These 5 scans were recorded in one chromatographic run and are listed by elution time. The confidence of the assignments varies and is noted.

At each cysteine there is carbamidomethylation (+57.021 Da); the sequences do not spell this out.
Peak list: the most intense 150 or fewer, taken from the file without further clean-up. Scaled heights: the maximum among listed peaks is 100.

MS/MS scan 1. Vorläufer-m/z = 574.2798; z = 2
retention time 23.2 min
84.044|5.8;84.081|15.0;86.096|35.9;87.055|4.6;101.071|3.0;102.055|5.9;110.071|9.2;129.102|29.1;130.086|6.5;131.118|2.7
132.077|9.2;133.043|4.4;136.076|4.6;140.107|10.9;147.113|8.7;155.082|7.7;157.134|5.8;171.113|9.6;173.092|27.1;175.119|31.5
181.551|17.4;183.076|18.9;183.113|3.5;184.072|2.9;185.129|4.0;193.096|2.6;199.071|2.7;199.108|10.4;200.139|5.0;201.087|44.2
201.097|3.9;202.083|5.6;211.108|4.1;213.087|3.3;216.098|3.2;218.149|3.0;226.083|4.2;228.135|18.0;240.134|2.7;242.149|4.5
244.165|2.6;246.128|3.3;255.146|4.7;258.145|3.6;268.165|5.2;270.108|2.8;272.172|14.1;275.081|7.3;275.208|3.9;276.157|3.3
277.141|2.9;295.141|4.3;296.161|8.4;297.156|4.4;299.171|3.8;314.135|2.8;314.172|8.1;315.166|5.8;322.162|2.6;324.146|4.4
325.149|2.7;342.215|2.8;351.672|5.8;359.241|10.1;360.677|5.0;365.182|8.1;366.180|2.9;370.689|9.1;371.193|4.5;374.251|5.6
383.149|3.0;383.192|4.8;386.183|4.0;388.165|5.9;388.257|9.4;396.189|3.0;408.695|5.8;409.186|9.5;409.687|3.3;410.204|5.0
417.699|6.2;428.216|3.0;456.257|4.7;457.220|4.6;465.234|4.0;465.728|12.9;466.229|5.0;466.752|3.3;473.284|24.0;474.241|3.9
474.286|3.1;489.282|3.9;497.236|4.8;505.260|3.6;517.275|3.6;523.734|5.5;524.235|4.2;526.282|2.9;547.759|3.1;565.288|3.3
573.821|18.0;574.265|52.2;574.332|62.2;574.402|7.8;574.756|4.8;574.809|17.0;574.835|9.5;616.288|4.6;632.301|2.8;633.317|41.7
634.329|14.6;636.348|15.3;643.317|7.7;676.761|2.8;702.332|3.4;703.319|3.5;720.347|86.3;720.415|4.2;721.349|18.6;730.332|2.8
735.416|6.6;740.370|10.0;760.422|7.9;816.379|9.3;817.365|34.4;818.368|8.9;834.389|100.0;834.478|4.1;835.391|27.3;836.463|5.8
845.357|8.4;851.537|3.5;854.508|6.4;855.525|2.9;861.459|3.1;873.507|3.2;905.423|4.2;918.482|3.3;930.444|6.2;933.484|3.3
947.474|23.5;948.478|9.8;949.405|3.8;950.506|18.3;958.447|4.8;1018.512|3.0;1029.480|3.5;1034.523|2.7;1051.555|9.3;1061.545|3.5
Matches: {"EALNSCNK(prop)R": "90%"}
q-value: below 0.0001
Source protein: Nucleolin (NCL, P19338)
Stretches of unproven order: none
Fragment ions: 175.119 y1, 359.241 y2, 473.284 y3, 633.317 y4, 720.347 y5, 360.677 y5(2+), 834.389 y6, 417.699 y6(2+), 947.474 y7, 474.241 y7(2+), 1018.512 y8, 201.087 b2, 314.172 b3, 428.216 b4, 342.215 y2-NH3, 456.257 y3-NH3, 616.288 y4-NH3, 702.332 y5-H2O, 703.319 y5-NH3, 351.672 y5-H2O(2+), 816.379 y6-H2O, 817.365 y6-NH3, 408.695 y6-H2O(2+), 409.186 y6-NH3(2+), 930.444 y7-NH3, 465.234 y7-H2O(2+), 465.728 y7-NH3(2+), 183.076 b2-H2O, 296.161 b3-H2O, 410.204 b4-H2O, 497.236 b5-H2O, 102.055 a1, 173.092 a2, 157.134 internal AL-CO, 184.072 internal NS-H2O, 185.129 internal AL, 200.139 internal LN-CO, 202.083 internal NS, 228.135 internal LN, 275.081 internal CN, 297.156 internal LNS-H2O, 299.171 internal NK(prop), 315.166 internal LNS, 84.044 immonium E-H2O, 86.096 immonium L/I, 87.055 immonium N, 133.043 immonium C(cam), 409.687 y6-NH3(2+) isotope, 466.229 y7-NH3(2+) isotope, 474.286 y3 isotope, 721.349 y5 isotope, 818.368 y6-NH3 isotope, 835.391 y6 isotope, 948.478 y7 isotope

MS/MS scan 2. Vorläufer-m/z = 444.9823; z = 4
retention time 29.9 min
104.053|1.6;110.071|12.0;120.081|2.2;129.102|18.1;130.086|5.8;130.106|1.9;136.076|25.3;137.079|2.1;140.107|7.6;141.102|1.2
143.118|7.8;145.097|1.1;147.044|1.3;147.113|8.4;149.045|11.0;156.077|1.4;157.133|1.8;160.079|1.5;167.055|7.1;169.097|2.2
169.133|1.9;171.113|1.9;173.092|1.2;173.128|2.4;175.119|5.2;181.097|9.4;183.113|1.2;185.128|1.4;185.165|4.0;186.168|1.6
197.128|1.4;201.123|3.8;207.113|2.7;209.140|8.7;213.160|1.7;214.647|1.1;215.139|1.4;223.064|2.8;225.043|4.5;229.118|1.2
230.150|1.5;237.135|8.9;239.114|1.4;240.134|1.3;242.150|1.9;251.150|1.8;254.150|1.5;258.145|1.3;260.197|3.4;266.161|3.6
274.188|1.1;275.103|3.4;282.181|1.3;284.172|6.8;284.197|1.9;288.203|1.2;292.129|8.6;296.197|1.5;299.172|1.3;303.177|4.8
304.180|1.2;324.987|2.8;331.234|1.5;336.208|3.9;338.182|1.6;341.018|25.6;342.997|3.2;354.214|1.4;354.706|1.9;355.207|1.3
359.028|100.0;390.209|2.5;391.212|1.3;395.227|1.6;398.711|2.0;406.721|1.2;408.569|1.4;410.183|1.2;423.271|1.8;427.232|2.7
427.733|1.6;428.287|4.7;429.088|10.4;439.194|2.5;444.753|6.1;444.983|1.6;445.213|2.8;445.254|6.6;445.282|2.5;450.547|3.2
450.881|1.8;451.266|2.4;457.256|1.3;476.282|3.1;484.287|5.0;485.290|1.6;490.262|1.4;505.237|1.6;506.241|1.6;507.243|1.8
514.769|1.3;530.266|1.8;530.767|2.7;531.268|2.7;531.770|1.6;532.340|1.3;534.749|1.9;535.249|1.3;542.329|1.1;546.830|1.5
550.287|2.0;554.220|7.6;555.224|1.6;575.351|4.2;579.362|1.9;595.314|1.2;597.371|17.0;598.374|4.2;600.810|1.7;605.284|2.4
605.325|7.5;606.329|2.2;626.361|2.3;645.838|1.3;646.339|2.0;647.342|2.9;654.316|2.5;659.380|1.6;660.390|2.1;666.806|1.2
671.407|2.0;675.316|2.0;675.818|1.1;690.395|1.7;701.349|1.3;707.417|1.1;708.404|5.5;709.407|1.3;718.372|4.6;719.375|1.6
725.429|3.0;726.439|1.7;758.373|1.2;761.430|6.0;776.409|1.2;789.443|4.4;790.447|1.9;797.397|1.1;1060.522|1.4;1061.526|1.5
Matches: {"HVSDDMKTHK(prop)NPALK": "40%", "HVSDDMK(prop)THKNPALK": "30%"}
Same sequence; the site is what is uncertain.
Fragment ions, taking the likeliest candidate: 147.113 y1, 260.197 y2, 331.234 y3, 428.287 y4, 214.647 y4(2+), 542.329 y5, 546.830 y9(2+), 408.569 y10(3+), 237.135 b2, 439.194 b4, 554.220 b5, 675.316 b11(2+), 450.547 b11(3+), 129.102 y1-H2O, 130.086 y1-NH3, 718.372 y12-H2O(2+), 666.806 b11-NH3(2+), 209.140 a2, 444.983 precursor(4+), 104.053 immonium M, 110.071 immonium H, 130.106 y1-H2O isotope, 450.881 b11(3+) isotope, 555.224 b5 isotope, 675.818 b11(2+) isotope

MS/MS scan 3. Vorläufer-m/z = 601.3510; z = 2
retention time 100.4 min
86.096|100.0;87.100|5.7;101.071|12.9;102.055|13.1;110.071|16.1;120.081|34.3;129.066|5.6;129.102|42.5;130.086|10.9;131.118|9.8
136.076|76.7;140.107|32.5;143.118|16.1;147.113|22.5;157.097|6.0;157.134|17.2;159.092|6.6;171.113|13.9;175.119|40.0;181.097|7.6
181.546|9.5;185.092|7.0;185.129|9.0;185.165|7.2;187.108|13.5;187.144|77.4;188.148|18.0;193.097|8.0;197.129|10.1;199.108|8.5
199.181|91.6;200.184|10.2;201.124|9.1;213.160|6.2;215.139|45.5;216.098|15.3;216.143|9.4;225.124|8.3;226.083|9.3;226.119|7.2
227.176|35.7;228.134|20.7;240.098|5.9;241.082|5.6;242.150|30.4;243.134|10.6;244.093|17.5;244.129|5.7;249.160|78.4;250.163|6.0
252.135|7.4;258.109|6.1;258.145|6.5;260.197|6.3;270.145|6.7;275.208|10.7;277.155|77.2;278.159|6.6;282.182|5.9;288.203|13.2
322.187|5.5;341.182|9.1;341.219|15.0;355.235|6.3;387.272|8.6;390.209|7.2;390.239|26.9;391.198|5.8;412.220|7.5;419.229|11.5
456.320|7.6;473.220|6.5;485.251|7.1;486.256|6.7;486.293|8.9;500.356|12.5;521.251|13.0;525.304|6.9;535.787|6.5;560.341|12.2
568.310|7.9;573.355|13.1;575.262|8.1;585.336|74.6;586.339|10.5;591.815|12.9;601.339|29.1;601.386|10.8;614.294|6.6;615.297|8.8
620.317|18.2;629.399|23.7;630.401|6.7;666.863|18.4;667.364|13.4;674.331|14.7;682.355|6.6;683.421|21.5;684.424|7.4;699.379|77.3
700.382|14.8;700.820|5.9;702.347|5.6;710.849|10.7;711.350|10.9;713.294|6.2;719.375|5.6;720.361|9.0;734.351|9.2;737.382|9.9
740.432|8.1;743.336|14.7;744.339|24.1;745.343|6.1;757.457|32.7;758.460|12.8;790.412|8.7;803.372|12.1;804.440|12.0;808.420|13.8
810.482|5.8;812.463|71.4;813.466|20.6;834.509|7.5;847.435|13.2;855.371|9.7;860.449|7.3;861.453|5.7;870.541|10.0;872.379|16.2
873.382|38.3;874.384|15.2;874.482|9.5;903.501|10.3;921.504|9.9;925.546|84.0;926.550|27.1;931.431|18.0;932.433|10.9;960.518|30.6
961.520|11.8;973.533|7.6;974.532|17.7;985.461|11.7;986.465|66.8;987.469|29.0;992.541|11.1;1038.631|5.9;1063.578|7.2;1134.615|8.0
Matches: {"YLLLNPK(prop)ER": "90%"}
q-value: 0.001
Source protein: Transcription elongation regulator 1 (TCERG1, O14776)
Stretches of unproven order: P6-E8
Fragment ions: 175.119 y1, 585.336 y4, 699.379 y5, 812.463 y6, 925.546 y7, 1038.631 y8, 277.155 b2, 390.239 b3, 568.310 y4-NH3, 682.355 y5-NH3, 249.160 a2, 341.219 internal LLN, 86.096 immonium L/I, 102.055 immonium E, 136.076 immonium Y, 87.100 immonium L/I isotope, 250.163 a2 isotope, 278.159 b2 isotope, 586.339 y4 isotope, 700.382 y5 isotope, 813.466 y6 isotope, 926.550 y7 isotope

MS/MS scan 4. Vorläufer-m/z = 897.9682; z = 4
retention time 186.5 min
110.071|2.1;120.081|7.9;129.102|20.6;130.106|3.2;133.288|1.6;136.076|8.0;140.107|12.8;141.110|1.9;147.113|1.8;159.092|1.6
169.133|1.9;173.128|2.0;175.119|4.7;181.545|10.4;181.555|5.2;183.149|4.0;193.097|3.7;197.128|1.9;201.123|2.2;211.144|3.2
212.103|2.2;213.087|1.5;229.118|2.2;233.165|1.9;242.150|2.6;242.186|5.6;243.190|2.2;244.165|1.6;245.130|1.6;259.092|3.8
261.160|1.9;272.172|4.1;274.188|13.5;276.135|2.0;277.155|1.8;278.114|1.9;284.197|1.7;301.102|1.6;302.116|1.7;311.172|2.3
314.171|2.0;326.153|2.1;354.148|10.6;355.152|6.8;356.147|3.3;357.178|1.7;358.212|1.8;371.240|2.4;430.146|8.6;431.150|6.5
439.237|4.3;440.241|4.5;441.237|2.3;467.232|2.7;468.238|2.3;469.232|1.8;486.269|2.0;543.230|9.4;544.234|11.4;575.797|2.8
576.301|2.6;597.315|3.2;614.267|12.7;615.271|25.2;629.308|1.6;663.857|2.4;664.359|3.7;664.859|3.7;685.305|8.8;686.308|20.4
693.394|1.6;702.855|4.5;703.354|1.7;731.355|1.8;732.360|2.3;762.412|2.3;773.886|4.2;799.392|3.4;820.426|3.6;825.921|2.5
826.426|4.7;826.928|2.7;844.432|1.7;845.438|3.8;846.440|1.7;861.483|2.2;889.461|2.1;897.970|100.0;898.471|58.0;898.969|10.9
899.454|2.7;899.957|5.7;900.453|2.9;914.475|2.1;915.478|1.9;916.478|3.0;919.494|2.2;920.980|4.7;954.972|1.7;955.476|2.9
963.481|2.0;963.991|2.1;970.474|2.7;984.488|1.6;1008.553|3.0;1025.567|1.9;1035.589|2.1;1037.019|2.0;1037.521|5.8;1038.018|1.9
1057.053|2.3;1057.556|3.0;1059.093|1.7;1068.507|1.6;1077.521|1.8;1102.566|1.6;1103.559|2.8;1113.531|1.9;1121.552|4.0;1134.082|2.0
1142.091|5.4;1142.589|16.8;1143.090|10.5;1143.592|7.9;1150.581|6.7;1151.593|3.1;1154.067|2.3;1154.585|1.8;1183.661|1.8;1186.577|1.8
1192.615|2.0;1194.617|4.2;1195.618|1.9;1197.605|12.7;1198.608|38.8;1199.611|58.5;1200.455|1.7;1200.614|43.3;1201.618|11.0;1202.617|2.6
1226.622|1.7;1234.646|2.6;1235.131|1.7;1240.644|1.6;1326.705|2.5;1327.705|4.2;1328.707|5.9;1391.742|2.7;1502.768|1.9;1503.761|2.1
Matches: {"LSQYLDSSQVK(prop)PLFQFFVPDALNDRHPDVR at M+1": "40%"}
Fragment ions: 175.119 y1, 274.188 y2, 486.269 y4, 1192.615 y10, 702.855 y12(2+), 1503.761 y13, 825.921 y14(2+), 963.481 y16(2+), 1037.019 y17(2+), 1142.091 y19(2+), 201.123 b2, 1121.552 b10, 1198.608 b20(2+), 469.232 y4-NH3, 762.412 y6-NH3, 1103.559 y9-H2O, 954.972 y16-NH3(2+), 311.172 b3-H2O, 173.128 a2, 358.212 internal PLF, 110.071 immonium H, 120.081 immonium F, 136.076 immonium Y, 703.354 y12(2+) isotope, 826.426 y14(2+) isotope, 826.928 y14(2+) 2nd isotope, 955.476 y16-NH3(2+) isotope, 963.991 y16(2+) isotope, 1037.521 y17(2+) isotope, 1038.018 y17(2+) 2nd isotope, 1142.589 y19(2+) isotope, 1143.090 y19(2+) 2nd isotope, 1143.592 y19(2+) 3rd isotope

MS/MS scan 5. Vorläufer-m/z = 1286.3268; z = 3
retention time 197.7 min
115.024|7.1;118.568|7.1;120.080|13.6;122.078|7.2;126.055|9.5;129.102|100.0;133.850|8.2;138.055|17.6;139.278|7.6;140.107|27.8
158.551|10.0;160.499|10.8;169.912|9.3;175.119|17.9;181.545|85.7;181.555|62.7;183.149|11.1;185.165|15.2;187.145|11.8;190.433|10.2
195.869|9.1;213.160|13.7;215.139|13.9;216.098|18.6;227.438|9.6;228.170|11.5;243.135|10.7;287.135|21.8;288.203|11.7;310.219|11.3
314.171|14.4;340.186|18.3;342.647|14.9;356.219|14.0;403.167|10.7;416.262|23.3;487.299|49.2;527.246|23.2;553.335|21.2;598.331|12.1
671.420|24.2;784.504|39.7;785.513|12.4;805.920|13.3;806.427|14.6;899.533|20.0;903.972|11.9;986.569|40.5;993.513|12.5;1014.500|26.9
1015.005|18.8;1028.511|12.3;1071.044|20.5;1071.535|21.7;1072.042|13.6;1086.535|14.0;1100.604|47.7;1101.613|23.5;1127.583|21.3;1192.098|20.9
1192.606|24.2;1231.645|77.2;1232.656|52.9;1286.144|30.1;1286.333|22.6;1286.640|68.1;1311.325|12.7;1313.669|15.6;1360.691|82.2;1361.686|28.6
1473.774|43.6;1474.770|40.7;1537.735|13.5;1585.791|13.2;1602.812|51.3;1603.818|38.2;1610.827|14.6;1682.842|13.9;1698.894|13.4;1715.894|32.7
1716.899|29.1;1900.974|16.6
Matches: {"IVKPN(deam)GEKPDEFESGISQALLELEMNSDLK(prop)AQLR at M+1": "40%"}
Fragment ions: 175.119 y1, 288.203 y2, 416.262 y3, 487.299 y4, 671.420 y5, 784.504 y6, 899.533 y7, 986.569 y8, 1100.604 y9, 1231.645 y10, 1360.691 y11, 1473.774 y12, 1602.812 y13, 1715.894 y14, 213.160 b2, 553.335 b5, 1014.500 b19(2+), 1071.044 b20(2+), 1127.583 b21(2+), 1192.098 b22(2+), 1585.791 y13-NH3, 185.165 a2, 215.139 internal LE-CO, 216.098 internal SQ, 228.170 internal VK, 243.135 internal LE, 287.135 internal SQA, 356.219 internal LLE, 527.246 internal PN(deam)GEK, 120.080 immonium F, 785.513 y6 isotope, 1015.005 b19(2+) isotope, 1101.613 y9 isotope, 1192.606 b22(2+) isotope, 1232.656 y10 isotope, 1361.686 y11 isotope, 1474.770 y12 isotope, 1603.818 y13 isotope, 1716.899 y14 isotope

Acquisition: The study's record names Escherichia coli and Homo sapiens. Sample conditions: strain: A549; material: cells; treatment: no fixation; dose: 1 mM labeling reagent; time: 30 min labeling; medium: Ham's F-12K with 10% FBS. The protease here was trypsin. The spectra come from Orbitrap Eclipse, and fragmentation was by HCD.